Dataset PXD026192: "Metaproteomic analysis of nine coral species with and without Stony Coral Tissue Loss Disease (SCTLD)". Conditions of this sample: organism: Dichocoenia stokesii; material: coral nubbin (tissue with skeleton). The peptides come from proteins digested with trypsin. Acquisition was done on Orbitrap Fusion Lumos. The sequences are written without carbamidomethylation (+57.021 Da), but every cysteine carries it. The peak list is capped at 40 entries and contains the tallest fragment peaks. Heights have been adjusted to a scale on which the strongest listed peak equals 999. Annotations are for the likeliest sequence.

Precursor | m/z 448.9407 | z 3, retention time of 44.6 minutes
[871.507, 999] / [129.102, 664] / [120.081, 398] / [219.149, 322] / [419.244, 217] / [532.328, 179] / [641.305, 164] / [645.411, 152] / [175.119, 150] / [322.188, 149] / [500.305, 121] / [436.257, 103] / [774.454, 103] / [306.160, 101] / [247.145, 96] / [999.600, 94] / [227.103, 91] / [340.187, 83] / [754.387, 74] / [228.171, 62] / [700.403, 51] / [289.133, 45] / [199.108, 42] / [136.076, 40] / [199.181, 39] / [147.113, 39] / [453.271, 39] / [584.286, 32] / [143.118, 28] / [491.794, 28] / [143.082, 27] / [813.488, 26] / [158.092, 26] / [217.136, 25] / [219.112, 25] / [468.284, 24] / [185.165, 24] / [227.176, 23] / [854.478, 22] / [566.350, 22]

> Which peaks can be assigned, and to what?
871.507 → y7
120.081 → F immonium
219.149 → a2
419.244 → y3
532.328 → y4
645.411 → y5
175.119 → y1
500.305 → y8²⁺
436.257 → y7²⁺
774.454 → y6
306.160 → y2
247.145 → b2
999.600 → y8
227.103 → int(PE)
340.187 → int(PEI)
228.171 → int(VK)
700.403 → b6
289.133 → y2-NH3
199.108 → int(PE-CO)
199.181 → int(II-CO)
453.271 → int(PEII)
491.794 → y8-NH3²⁺
813.488 → b7
158.092 → y1-NH3
468.284 → int(KPEI)
227.176 → int(II)
854.478 → y7-NH3

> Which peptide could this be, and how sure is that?
VFVKPEIIIMR
Confidence: 99%
Close rivals: -

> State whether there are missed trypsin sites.
No site was missed.

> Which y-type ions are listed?
y1, y2, y3, y4, y5, y6, y7 and y8.

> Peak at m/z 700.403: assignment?
That's b6 at m/z 700.403, in other words the first 6 residues (VFVKPE), charge 1+.